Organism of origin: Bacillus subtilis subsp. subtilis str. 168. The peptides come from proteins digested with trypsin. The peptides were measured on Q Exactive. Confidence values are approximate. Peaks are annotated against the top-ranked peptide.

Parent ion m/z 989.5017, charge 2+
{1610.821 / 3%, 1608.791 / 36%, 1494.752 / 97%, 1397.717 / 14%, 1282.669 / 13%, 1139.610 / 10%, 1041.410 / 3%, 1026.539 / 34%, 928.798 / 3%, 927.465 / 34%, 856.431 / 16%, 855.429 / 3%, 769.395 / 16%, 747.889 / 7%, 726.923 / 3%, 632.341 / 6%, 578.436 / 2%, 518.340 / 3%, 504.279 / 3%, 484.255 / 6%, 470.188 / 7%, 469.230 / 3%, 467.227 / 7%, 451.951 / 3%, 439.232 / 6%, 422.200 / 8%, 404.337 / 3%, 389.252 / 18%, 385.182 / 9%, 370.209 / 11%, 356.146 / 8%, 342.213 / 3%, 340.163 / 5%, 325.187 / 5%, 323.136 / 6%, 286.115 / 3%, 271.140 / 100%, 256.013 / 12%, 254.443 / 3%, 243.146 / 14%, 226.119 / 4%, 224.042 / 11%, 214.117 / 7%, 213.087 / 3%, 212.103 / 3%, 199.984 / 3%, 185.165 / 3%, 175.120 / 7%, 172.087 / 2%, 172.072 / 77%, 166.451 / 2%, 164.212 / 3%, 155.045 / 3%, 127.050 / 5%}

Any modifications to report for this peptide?
Affirmative: methylation on E8.

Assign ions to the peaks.
m/z 175.120: y1 +R
m/z 389.252: y3 +TL
m/z 504.279: y4 +D
m/z 632.341: y6 +GA
m/z 769.395: y7 +H
m/z 856.431: y8 +S
m/z 927.465: y9 +A
m/z 1026.539: y10 +V
m/z 1139.610: y11 +I
m/z 1282.669: y12 +E(+14.02)
m/z 1397.717: y13 +D
m/z 1494.752: y14 +P
m/z 747.889: y14^2
m/z 1608.791: y15 +N
m/z 172.072: b2 +GN
m/z 271.140: b3 +V
m/z 370.209: b4 +V
m/z 484.255: b5 +N
m/z 155.045: b2-17
m/z 467.227: b5-17
m/z 243.146: a3
m/z 342.213: a4
m/z 212.103: internal NP
m/z 213.087: internal PD
m/z 214.117: internal NV
m/z 356.146: internal PDE(+14.02)
m/z 469.230: internal PDE(+14.02)I
m/z 470.188: internal NPDE(+14.02)

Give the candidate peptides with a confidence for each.
#1 GNVVNPDE(+14.02)IVASHGADTLR 0.90